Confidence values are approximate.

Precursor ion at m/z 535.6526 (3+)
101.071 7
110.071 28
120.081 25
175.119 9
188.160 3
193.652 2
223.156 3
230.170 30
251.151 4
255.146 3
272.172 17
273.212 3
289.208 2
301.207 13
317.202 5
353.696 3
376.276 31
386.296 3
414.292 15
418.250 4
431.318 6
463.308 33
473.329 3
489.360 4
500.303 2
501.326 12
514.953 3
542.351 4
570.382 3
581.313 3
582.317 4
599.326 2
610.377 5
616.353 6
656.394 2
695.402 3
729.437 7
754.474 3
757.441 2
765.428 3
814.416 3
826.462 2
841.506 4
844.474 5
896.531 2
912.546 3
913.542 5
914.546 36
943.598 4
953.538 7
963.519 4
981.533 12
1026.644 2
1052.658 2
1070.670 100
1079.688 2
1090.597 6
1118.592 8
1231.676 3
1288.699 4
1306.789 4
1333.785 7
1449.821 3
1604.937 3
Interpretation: [TMT6plex]-QAALARPAVPEPR
ID confidence: strong, 90%
Modified residues: a TMT 6/10/11-plex tag on the N-terminus
Elemental formula: C68[13C]4H122N21[15N]O19
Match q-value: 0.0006
From protein: Uncharacterized protein MISP3 (MISP3, Q96FF7)
Protein's organism: Homo sapiens
Precursor neutral mass: 1603.936 Da
Order not fixed by the main ion series: Q1-A3, L4-R6, P7-E11
Assignments:
230.170 cleaved tag
272.172 y(2)
175.119 y(1)
101.071 Imm-Q
1333.785 b(11)
1604.937 prec
255.146 y(2)-NH3
765.428 y(7)
500.303 b(3)

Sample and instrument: The sample derives from Homo sapiens. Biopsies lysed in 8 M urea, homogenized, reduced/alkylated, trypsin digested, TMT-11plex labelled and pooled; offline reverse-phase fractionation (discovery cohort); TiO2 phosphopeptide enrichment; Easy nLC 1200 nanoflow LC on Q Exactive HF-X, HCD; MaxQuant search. Sample conditions: material: esophageal biopsy; multiplexed: Barrett's esophagus, paired adjacent normal and non-Barrett's control biopsies. Digestion enzyme: trypsin. Instrument of acquisition: Q Exactive HF-X. The peak lists were processed by MaxQuant, which moves fragments of known charge to their 1+ m/z.